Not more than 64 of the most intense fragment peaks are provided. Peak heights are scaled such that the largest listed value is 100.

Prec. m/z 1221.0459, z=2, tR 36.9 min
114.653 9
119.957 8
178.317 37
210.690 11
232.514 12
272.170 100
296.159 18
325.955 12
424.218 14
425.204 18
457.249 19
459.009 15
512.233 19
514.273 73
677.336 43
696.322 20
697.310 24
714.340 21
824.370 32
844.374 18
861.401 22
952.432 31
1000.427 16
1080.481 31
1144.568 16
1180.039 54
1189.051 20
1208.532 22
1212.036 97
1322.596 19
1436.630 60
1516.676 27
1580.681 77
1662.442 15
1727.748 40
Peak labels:
- y2, 272.170
- y4, 457.249
- y5, 514.273
- y6, 677.336
- y7, 824.370
- y8, 952.432
- y9, 1080.481
- y10, 1208.532
- y11, 1322.596
- y13, 1436.630
- y15, 1580.681
- y16, 1727.748
- y19^2, 1000.427
- b7, 714.340
- b8, 861.401
- y15-CH4SO, 1516.676
- b3-NH3, 296.159
- b4-H2O, 424.218
- b4-NH3, 425.204
- b5-NH3, 512.233
- b7-H2O, 696.322
- b7-NH3, 697.310
- b8-NH3, 844.374
- precursor-CH4SO^2, 1189.051
- precursor-H2O^2, 1212.036
Proposed sequence: QALESGQFGSGGNQQQM[+15.9949]YGGQPR (near certain)
PTMs: oxidation on M17
Monoisotopic mass: 2440.0826 Da
Precursor mass error: -2.2 ppm
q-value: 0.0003
Observed mass: 2440.077 Da

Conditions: Species in the dataset: Yarrowia lipolytica and Rhodotorula toruloides. Sample details: strain: IFO0880; material: cells; method: label-free data-dependent acquisition, Orbitrap Fusion Lumos. For digestion, trypsin was used. The spectra were recorded with HCD fragmentation.